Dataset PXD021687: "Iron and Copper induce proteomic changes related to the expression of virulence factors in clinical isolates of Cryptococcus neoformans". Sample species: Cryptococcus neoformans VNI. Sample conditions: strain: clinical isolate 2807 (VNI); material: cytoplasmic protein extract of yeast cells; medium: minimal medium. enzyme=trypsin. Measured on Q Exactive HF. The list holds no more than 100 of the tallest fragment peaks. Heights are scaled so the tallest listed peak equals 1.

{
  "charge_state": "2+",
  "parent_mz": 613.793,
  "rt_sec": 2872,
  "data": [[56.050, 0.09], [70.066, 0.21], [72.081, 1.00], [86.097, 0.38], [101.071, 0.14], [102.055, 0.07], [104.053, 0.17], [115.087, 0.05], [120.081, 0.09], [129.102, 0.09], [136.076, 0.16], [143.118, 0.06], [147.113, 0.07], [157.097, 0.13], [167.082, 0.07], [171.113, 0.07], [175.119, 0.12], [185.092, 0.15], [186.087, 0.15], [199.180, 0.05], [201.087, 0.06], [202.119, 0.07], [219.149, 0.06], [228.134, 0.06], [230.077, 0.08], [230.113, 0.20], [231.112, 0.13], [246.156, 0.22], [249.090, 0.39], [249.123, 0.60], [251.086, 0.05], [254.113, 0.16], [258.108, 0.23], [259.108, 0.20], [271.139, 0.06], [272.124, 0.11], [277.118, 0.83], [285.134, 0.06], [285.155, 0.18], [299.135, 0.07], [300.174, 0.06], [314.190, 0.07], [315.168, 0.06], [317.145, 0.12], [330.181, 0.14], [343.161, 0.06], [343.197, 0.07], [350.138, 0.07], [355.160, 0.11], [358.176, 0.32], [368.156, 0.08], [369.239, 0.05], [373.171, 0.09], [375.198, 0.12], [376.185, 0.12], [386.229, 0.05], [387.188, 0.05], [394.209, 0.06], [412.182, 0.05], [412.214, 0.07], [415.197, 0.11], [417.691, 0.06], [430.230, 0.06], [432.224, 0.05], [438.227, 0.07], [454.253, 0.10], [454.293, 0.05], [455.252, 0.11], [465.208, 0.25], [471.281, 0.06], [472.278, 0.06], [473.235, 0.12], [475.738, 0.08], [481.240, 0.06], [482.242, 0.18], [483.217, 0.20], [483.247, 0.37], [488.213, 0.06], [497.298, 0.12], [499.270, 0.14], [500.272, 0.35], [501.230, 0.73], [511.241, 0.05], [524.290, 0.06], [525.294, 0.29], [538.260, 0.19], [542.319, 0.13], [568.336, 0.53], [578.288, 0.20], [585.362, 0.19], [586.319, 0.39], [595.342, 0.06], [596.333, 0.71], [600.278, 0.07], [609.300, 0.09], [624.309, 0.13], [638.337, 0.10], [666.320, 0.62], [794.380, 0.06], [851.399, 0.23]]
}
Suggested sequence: EFVGQGAYEAR
Chance of being right: 99%
Other candidates: -
Backbone bonds with an ion: 9 of 10; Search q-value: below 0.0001; Neutral mass: 1225.571 Da; Order not shown by the fragments: E1-F2
Explained peaks: imm(V) 72.081, imm(Q) 101.071, a1 102.055, imm(F) 120.081, imm(Y) 136.076, y1 175.119, y2 246.156, a2 249.123, b2-H2O 259.108, b2 277.118, VGQ internal 285.155, b3-H2O 358.176, y3 375.198, b3 376.185, b4-H2O 415.197, y8-NH3 2+ 417.691, FVGQ internal 432.224, y9 2+ 475.738, y4 538.260, b6-H2O 600.278, y5 609.300, y6 666.320, y7 794.380, y8 851.399